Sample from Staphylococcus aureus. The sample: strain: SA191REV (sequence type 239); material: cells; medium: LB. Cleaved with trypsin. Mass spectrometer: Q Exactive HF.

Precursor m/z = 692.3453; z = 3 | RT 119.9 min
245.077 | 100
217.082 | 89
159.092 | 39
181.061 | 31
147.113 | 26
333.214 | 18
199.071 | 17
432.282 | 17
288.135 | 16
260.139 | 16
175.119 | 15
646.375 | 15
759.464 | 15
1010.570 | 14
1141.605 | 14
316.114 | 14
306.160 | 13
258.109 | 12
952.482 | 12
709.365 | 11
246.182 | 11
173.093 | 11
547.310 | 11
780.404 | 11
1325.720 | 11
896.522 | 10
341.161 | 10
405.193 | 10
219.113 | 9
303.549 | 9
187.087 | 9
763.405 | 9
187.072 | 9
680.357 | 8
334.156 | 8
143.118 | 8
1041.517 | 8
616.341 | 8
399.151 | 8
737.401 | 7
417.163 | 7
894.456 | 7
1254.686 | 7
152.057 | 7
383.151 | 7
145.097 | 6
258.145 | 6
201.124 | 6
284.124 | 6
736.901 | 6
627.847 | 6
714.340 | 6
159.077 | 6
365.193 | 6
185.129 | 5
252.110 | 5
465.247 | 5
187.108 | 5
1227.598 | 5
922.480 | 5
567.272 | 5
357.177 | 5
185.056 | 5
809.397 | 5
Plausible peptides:
1. DEATWFALMNHLVDVSVK | high
Calculated monoisotopic mass: 2074.0194 Da | Mass error: -2.5 ppm | Explained intensity: 69% | Source protein: Uroporphyrinogen decarboxylase (hemE, P67419) | Location: 172-189 | Measured neutral mass: 2074.014 Da
Explained peaks: {"internal-AT-CO": 145.10, "y1": 147.11, "Imm-W": 159.09, "internal-AT": 173.09, "internal-AL": 185.13, "internal-VS": 187.11, "a2": 217.08, "internal-FA": 219.11, "b2": 245.08, "y2": 246.18, "internal-NH": 252.11, "internal-TW-CO": 260.14, "internal-TW": 288.14, "internal-WF-CO": 306.16, "b3": 316.11, "y3": 333.21, "internal-WF": 334.16, "internal-NHL": 365.19, "internal-MNH": 383.15, "b4-H2O": 399.15, "internal-WFA": 405.19, "b4": 417.16, "y4": 432.28, "internal-HLVD": 465.25, "y5": 547.31, "y11 2+": 627.85, "y6": 646.38, "y13 2+": 736.90, "y13 2+ isotope": 737.40, "y7": 759.46, "y8": 896.52, "y9": 1010.57, "y10": 1141.61, "y11": 1254.69, "y12": 1325.72}